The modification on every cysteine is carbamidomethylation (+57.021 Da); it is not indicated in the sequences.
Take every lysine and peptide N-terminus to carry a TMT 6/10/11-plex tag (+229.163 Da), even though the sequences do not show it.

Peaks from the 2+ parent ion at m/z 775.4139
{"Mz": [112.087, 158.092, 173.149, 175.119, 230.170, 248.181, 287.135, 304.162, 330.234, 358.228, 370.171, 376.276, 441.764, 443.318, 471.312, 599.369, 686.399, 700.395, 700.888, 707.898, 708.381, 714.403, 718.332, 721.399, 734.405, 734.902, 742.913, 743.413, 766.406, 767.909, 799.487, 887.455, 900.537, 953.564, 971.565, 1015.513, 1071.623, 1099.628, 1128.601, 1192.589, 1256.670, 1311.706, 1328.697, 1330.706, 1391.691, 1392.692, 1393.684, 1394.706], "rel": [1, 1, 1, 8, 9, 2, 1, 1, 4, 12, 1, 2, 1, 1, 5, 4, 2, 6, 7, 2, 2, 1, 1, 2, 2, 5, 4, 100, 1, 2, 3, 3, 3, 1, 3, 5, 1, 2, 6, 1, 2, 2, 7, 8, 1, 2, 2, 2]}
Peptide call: QLQSLTAQM[+15.9949]ER
Conf.: almost certain, 99%
Elemental formula: C61[13C]4H113N18[15N]O22S
Matched intensity: 73%
Bond coverage: 10 of 10
Precursor neutral mass: 1548.813 Da
Annotation:
mz,ion
175.119,y(1) +R
304.162,y(2) +E
1192.589,y(10)
358.228,b(1) +Q
471.312,b(2) +L
599.369,b(3) +Q
686.399,b(4) +S
799.487,b(5) +L
900.537,b(6) +T
971.565,b(7) +A
1099.628,b(8) +Q
158.092,y(1)-NH3
287.135,y(2)-NH3
887.455,y(8)-CH4SO
1015.513,y(9)-CH4SO
1128.601,y(10)-CH4SO
953.564,b(7)-H2O
1311.706,b(10)-CH4SO
330.234,a(1)
443.318,a(2)
743.413,prec-CH4SO++
766.406,prec-H2O++
112.087,imm(R-NH3)
230.170,intact tag

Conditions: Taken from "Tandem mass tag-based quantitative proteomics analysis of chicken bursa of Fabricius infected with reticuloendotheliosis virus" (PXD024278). In terms of species, the sample is from Gallus gallus. Experimental condition: strain: specific-pathogen-free chicken; material: bursa of Fabricius; fraction: 5. The enzyme used for digestion was trypsin. Mass spectrometer Q Exactive Plus, fragmentation HCD.